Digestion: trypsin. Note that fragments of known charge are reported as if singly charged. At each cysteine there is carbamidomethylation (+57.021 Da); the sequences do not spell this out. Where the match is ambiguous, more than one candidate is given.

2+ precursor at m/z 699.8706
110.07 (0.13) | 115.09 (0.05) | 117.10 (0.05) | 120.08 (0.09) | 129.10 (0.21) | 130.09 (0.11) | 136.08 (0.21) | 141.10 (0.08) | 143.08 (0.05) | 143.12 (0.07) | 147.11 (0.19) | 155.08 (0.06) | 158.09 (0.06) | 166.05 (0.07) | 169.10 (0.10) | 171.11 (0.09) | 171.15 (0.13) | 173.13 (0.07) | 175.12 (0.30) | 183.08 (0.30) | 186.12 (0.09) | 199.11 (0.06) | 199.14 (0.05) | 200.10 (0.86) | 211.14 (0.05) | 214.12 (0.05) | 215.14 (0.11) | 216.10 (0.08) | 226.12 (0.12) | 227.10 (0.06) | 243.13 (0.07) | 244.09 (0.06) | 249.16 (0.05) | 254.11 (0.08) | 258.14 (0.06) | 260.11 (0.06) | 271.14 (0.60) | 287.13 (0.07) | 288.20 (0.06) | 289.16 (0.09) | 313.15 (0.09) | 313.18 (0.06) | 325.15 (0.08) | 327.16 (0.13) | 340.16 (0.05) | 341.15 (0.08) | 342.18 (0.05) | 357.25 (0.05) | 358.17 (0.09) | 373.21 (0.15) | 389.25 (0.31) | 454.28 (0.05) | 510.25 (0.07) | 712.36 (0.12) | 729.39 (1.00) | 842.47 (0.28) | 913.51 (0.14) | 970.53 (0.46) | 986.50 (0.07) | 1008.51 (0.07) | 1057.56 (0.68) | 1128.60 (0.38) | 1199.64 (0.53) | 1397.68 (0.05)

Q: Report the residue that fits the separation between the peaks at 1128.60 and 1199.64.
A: That is a gap of 71.04, so it matches alanine (A) (residue mass 71.04).

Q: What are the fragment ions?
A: 175.12 is y1 +R, 288.20 is y2 +L, 389.25 is y3 +T, 729.39 is y6 +PQD, 842.47 is y7 +L, 913.51 is y8 +A, 970.53 is y9 +G, 1057.56 is y10 +S, 1128.60 is y11 +A, 1199.64 is y12 +A, 200.10 is b2 +AQ, 271.14 is b3 +A, 342.18 is b4 +A, 158.09 is y1-NH3, 712.36 is y6-NH3, 183.08 is b2-NH3, 254.11 is b3-NH3, 325.15 is b4-NH3, 115.09 is AA-CO internal, 143.08 is AA internal, 211.14 is LP internal, 215.14 is TL internal, 216.10 is ASG internal, 226.12 is PQ internal, 244.09 is QD internal, 287.13 is AASG internal, 341.15 is PQD internal, 358.17 is QAAS internal

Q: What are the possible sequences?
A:
1. AQAASGALPQDTLR [0.99]

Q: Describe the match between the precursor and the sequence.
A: Taking 699.8704 as the calculated m/z, the error equals +0.3 ppm.

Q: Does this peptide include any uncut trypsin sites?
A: No missed sites.

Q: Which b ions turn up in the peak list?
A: b2, b3 and b4.